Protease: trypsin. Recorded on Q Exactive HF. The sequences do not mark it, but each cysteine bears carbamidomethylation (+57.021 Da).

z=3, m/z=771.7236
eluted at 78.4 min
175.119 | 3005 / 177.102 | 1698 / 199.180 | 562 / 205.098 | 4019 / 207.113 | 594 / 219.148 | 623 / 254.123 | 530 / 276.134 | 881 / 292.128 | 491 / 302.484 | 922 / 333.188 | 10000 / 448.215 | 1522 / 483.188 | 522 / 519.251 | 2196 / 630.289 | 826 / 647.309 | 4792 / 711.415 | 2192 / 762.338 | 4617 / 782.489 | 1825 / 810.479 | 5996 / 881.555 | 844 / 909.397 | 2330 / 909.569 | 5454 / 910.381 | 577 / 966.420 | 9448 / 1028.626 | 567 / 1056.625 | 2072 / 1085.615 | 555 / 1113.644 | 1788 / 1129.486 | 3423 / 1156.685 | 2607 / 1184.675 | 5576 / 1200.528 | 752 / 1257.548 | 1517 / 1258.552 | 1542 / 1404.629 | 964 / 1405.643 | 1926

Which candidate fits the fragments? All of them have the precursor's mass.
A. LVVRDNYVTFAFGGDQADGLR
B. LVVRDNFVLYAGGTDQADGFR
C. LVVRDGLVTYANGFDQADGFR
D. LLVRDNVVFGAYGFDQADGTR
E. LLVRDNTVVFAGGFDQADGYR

The answer is D.

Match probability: 0.99
Assignments: 175.119 is y1 | 177.102 is internal FG-28 | 199.180 is a2 | 205.098 is internal FG | 276.134 is internal FGA | 292.128 is internal GAY | 333.188 is y3 | 448.215 is y4 | 483.188 is internal YGFD | 519.251 is y5 | 630.289 is y6-17 | 647.309 is y6 | 711.415 is b6 | 762.338 is y7 | 782.489 is a7 | 810.479 is b7 | 909.397 is y8 | 966.420 is y9 | 1028.626 is a9 | 1056.625 is b9 | 1113.644 is b10 | 1129.486 is y10 | 1156.685 is a11 | 1184.675 is b11 | 1200.528 is y11 | 1257.548 is y12 | 1258.552 is y12 isotope | 1404.629 is y13